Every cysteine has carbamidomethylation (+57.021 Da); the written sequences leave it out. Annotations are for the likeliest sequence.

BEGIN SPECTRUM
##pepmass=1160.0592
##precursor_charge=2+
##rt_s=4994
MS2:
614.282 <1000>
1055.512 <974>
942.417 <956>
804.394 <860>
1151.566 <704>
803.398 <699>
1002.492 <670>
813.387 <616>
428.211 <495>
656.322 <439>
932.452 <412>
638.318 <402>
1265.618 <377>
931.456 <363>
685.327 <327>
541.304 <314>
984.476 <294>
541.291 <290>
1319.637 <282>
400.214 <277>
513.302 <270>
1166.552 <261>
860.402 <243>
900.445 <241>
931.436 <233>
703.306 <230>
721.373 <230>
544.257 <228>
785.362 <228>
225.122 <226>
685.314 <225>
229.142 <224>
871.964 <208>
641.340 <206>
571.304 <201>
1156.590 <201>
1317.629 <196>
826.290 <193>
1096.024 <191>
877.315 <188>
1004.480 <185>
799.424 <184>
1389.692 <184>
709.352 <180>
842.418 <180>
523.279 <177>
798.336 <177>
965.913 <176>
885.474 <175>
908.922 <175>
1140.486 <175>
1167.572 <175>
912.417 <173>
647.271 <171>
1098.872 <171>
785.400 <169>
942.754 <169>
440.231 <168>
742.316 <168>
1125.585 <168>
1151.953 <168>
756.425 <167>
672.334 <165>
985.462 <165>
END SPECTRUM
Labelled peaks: 440.231 is y4 | 614.282 is y6 +SS | 685.327 is y7 +A | 813.387 is y8 +Q | 942.417 is y9 +E | 1055.512 is y10 +L | 1317.629 is y12 +YV | 428.211 is b5 | 541.304 is b6 +I | 656.322 is b7 +D | 803.398 is b8 +F | 860.402 is b9 +G | 931.456 is b10 +A | 1002.492 is b11 +A | 225.122 is b2-H2O | 523.279 is b6-H2O | 638.318 is b7-H2O | 842.418 is b9-H2O | 984.476 is b11-H2O | 513.302 is a6 | 1151.566 is precursor-NH3^2 | 932.452 is b10+i
Match: ELGGAIDFGAAYVLEQASSHIGN [confident]
Mods: none; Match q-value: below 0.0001; Precursor neutral mass: 2318.104 Da; Stretches of unproven order: E1-A5, Y12-V13, H20-N23

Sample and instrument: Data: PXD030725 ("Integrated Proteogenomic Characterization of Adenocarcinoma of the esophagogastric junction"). Material from Homo sapiens was analysed. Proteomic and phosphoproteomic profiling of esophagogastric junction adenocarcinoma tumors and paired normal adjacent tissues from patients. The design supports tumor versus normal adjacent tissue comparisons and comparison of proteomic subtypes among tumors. Experimental condition: material: esophagogastric junction tissue. Proteolytic enzyme: trypsin. For these measurements the instrument was autoflex.